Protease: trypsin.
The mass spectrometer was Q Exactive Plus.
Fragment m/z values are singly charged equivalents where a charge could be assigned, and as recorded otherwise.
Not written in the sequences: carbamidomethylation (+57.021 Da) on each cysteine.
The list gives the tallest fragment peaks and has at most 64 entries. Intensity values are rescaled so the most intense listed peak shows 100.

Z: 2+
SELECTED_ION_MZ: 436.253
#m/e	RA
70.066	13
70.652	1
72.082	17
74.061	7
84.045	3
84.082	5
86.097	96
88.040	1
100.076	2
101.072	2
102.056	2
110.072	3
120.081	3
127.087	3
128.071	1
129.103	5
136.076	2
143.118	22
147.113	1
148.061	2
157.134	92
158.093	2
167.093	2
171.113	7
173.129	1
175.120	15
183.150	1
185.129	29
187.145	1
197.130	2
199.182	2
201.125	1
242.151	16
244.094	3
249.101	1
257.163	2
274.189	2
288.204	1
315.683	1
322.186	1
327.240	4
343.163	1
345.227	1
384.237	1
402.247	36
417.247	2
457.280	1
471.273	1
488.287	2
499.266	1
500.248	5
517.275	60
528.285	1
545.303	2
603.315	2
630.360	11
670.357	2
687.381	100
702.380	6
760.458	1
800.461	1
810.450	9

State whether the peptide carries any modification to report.
Yes, namely formylation on S5.

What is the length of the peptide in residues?
It contains 8 residues.

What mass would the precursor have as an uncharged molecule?
With 1.00728 as the proton mass, (m/z − 1.00728) × 2 = 870.491 Da.

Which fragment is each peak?
175.120: y1+, 274.189: y2+, 402.247: y3+, 517.275: y4+, 630.360: y5+, 315.683: y5++, 687.381: y6+, 800.461: y7+, 185.129: b2+, 242.151: b3+, 158.093: y1-NH3+, 257.163: y2-NH3+, 384.237: y3-H2O+, 499.266: y4-H2O+, 500.248: y4-NH3+, 670.357: y6-NH3+, 157.134: a2+, 143.118: internal-LG-CO, 171.113: internal-LG, 244.094: internal-S[Formyl]Q, 343.163: internal-S[Formyl]QV, 72.082: immonium V, 84.045: immonium Q-NH3, 86.097: immonium L/I, 101.072: immonium Q

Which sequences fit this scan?
#1 ALGIS[Formyl]QVR (90%)

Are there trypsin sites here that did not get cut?
No missed sites.

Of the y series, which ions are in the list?
y1, y2, y3, y4, y5, y6 and y7.